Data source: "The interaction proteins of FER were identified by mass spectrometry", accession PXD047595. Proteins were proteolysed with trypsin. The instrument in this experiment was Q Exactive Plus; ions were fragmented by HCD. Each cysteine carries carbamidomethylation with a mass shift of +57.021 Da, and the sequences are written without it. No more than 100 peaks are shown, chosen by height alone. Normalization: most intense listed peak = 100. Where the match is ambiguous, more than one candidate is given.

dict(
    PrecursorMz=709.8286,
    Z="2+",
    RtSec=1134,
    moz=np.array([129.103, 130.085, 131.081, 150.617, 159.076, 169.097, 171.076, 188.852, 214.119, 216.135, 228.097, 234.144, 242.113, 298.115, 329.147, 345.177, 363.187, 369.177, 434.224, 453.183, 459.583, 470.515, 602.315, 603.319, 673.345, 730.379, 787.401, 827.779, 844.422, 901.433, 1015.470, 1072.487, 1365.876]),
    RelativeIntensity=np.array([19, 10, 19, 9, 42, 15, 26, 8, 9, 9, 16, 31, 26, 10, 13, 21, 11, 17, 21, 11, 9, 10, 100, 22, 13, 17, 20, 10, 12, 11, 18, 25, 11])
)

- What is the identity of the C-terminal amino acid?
  It is lysine (K).

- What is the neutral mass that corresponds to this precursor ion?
  Take the m/z, subtract 1.00728, multiply what remains by 2, and you get 1417.643 Da.

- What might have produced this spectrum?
  SATSGGGGGGGAPAAESK
How sure: very high

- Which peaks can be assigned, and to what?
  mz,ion
129.103,y(1)-H2O
130.085,y(1)-NH3
131.081,a(2)
159.076,b(2)
169.097,int AP
216.135,y(2)-H2O
234.144,y(2)
242.113,b(3)-H2O
329.147,b(4)-H2O
345.177,y(3)-H2O
363.187,y(3)
369.177,int PAAE
434.224,y(4)
602.315,y(6)
603.319,y(6) isotope
673.345,y(7)
730.379,y(8)
787.401,y(9)
844.422,y(10)
901.433,y(11)
1015.470,y(13)
1072.487,y(14)

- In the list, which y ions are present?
  y2, y3, y4, y6, y7, y8, y9, y10, y11, y13 and y14.

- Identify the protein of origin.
  Large ribosomal subunit protein P2z (RPP2A, P51407), residues 77 to 94; the same sequence is also encoded elsewhere (other genes: 3).